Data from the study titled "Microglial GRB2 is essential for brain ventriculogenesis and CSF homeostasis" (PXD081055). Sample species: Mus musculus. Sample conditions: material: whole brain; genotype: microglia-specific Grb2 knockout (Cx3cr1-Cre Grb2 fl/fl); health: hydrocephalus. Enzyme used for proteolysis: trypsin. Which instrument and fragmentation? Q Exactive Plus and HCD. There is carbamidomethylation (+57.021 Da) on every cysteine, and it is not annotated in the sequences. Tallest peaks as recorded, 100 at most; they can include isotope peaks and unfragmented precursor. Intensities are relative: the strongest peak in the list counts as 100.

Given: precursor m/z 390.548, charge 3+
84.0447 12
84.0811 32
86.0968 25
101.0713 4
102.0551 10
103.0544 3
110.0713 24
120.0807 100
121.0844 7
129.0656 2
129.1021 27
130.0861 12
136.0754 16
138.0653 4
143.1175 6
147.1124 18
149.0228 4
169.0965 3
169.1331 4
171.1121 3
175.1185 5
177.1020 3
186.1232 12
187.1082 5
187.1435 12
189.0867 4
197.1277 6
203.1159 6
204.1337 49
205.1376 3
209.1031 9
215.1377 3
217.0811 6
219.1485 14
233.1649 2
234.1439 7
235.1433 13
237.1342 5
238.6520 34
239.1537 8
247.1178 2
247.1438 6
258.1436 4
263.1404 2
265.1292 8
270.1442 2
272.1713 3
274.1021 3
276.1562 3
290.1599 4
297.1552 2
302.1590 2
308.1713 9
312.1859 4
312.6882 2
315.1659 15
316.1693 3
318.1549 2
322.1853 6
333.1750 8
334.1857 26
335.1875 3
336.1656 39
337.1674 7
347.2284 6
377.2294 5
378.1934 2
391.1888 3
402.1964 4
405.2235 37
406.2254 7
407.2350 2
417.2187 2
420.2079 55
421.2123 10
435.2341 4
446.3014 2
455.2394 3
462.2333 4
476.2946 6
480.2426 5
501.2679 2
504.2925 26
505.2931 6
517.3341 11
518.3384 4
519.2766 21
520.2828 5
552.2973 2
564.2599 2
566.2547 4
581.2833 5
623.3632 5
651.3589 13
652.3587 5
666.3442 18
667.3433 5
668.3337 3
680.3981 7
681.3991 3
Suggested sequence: PVHAVFVSEGK [0.99]
Molecular formula: C54H84N14O15; Calculated monoisotopic mass: 1168.6241 Da; Share of listed intensity explained: 69%; Bonds covered: 9 of 10; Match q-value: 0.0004; Neutral mass: 1168.622 Da; Order not fixed by the main ion series: P1-V2
Annotated peaks: 84.0447 immonium E-H2O, 84.0811 immonium K-NH3, 102.0551 immonium E, 110.0713 immonium H, 120.0807 immonium F, 121.0844 immonium F M+1, 129.1021 y1-H2O, 130.0861 y1-NH3, 143.1175 internal AV-CO, 147.1124 y1, 169.1331 a2, 171.1121 internal AV, 186.1232 y2-H2O, 187.1082 y2-NH3, 189.0867 internal SE-CO, 197.1277 b2, 203.1159 b4++, 204.1337 y2, 205.1376 y2 M+1, 209.1031 internal HA, 217.0811 internal SE, 219.1485 internal VF-CO, 237.1342 internal VH, 247.1438 internal VF, 274.1021 internal SEG, 308.1713 internal VHA, 315.1659 y3-H2O, 316.1693 y3-H2O M+1, 333.1750 y3, 334.1857 b3, 335.1875 b3 M+1, 377.2294 a4, 402.1964 y4-H2O, 405.2235 b4, 406.2254 b4 M+1, 420.2079 y4, 421.2123 y4 M+1, 455.2394 internal HAVF, 476.2946 a5, 501.2679 y5-H2O, 504.2925 b5, 505.2931 b5 M+1, 519.2766 y5, 520.2828 y5 M+1, 623.3632 a6, 651.3589 b6, 652.3587 b6 M+1, 666.3442 y6, 667.3433 y6 M+1